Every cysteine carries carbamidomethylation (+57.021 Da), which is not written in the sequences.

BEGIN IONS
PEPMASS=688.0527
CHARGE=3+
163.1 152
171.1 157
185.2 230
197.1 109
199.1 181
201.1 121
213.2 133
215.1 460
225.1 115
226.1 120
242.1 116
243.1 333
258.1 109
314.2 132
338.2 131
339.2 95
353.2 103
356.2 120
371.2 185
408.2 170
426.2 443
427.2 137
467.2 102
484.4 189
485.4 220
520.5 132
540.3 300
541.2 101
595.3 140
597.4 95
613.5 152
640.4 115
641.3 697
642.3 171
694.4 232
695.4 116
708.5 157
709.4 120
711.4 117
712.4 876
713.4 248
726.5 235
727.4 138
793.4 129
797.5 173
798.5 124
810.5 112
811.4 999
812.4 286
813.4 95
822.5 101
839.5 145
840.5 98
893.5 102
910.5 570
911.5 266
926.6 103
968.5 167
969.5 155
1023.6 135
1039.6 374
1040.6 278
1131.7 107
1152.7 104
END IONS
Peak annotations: y8 = 811.4 | y7 = 712.4 | y6 = 641.3 | y9 or y17^2+ = 910.5 | a2 = 215.1 | y4 = 426.2 | b9 = 1039.6 | b2 = 243.1 | y5 = 540.3 | y8 13C = 812.4 | b9 13C = 1040.6 | y7 13C = 713.4 | b6 = 726.5 | y1 = 185.2 | y6 13C = 642.3 | y4-H2O = 408.2 | b8 = 968.5 | b5 = 613.5 | b7 = 839.5 | b5-H2O = 595.3 | b6 13C = 727.4 | y4 13C = 427.2 | y10 = 1023.6 | b9^2+ = 520.5 | b3-H2O = 338.2 | y8-H2O = 793.4 | b3 = 356.2 | b13^2+ = 711.4 | y2 = 242.1 | b2-H2O or y2-NH3 = 225.1 | b10 = 1152.7 | y9-NH3 = 893.5 | b4-H2O = 467.2 | b7-NH3 = 822.5 | y5 13C = 541.2 | b7 13C = 840.5
Leading candidate: EILEQLLEAIVVATNPSGR(+10)
Match probability: 0.99
Other candidates: none found
Modified residues: a heavy SILAC label on R19
Elemental formula: C84[13C]6H154N20[15N]4O30
Theoretical neutral mass: 2061.1345 Da
Precursor error: +0.8 ppm
Share of listed intensity explained: 70%
Bond coverage: 15 of 18
Source protein: Protein polybromo-1 (PBRM1, Q86U86)
Location: 184-202
Species: Homo sapiens
Measured neutral mass: 2061.136 Da
Residues whose order the peaks leave open: E1-I2, E4-Q5, P16-S17

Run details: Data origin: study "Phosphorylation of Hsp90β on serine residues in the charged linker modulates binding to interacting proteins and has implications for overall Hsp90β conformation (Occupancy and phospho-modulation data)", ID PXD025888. Species of origin: Homo sapiens. These spectra were measured on Orbitrap Fusion. Low-resolution MS/MS; allow 0.5 m/z on fragment masses.